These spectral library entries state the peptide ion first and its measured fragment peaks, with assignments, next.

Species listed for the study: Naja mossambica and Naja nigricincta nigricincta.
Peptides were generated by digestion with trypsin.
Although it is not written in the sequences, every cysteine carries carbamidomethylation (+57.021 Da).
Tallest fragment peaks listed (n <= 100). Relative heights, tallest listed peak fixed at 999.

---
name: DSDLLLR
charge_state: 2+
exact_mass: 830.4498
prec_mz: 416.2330
MZ: [120.081,123.081,128.108,129.066,129.102,130.050,130.087,133.086,136.076,139.050,139.075,141.103,143.118,147.113,155.082,155.118,156.078,156.114,157.061,157.134,158.045,158.093,159.114,173.129,175.072,175.119,185.056,185.081,185.129,187.145,191.997,197.080,199.181,201.124,202.108,203.067,216.124,227.176,228.098,229.120,229.136,246.157,247.027,253.048,267.159,270.145,271.177,282.074,288.157,288.203,300.083,311.059,318.093,326.134,328.199,335.149,342.203,345.227,361.201,363.142,369.216,384.222,384.263,385.170,401.288,403.184,431.178,432.257,447.351,497.347,514.372,545.342,612.379,614.365,615.336,629.399,632.373,698.421,716.429,726.416]
int: [46,11,38,10,73,215,23,45,24,56,13,12,12,14,10,10,10,33,128,32,21,69,23,999,642,472,310,11,10,14,13,12,93,328,13,225,24,65,48,43,12,10,11,22,44,84,137,29,58,355,301,13,251,11,11,86,55,25,12,13,24,24,55,11,945,33,24,244,11,10,636,112,14,32,24,815,979,37,45,54]
ann: [null,null,null,null,null,null,null,null,null,null,null,null,null,null,null,null,null,null,null,null,null,"y1-NH3",null,null,"a2","y1","b2-H2O",null,null,null,null,null,"internal LL-CO","internal DL-CO",null,"b2",null,"internal LL",null,"internal DL",null,null,null,null,null,null,"y2-NH3",null,null,"y2","b3-H2O",null,"b3",null,null,null,"internal DLL",null,null,null,null,null,"y3-NH3",null,"y3","a4","b4",null,null,"y4-NH3","y4",null,null,null,null,"y5",null,"y6-H2O","y6",null]
Certainty: confident